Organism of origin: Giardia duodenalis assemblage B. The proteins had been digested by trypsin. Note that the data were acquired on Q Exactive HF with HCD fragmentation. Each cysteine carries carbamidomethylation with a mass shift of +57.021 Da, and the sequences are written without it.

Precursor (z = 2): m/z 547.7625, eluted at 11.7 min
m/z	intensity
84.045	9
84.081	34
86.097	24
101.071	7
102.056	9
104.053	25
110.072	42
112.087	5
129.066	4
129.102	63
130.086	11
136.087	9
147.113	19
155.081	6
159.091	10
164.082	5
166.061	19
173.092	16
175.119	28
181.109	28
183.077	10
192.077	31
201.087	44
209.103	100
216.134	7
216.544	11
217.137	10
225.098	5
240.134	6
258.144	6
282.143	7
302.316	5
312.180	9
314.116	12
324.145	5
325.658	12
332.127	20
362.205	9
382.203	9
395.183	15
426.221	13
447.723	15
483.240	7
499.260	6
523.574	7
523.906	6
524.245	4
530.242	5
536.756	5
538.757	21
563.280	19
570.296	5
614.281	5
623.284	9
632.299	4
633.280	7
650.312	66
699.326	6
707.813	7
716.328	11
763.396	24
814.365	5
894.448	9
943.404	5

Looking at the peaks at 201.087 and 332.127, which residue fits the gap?
Here the gap is 131.040, a match for methionine (M) with its residue mass of 131.040.

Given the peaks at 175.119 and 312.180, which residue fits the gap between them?
The difference is 137.061, which corresponds to histidine (H), residue mass 137.059.

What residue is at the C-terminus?
Arginine, i.e. R.

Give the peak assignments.
84.045 E-18 immonium | 86.097 L/I immonium | 102.056 a1 | 104.053 M immonium | 110.072 H immonium | 112.087 R-17 immonium | 173.092 a2 | 175.119 y1 | 183.077 b2-18 | 201.087 b2 | 225.098 SH internal | 282.143 y4^2 | 312.180 y2 | 314.116 b3-18 | 325.658 y5^2 | 332.127 b3 | 382.203 y6^2 | 426.221 y3 | 447.723 y7^2 | 483.240 y8^2 | 538.757 precursor-18^2 | 563.280 y4 | 632.299 y5-18 | 633.280 y5-17 | 650.312 y5 | 763.396 y6

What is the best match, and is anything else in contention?
1. EAMISHNHR (near certain)
Probably mixed in: AHWSSKEDEAHSQK/3 at m/z 547.25, with 147.113 y1 | 209.103 b2 | 362.205 y3 | 395.183 b3 | 499.260 y4 | 570.296 y5 | 814.365 y7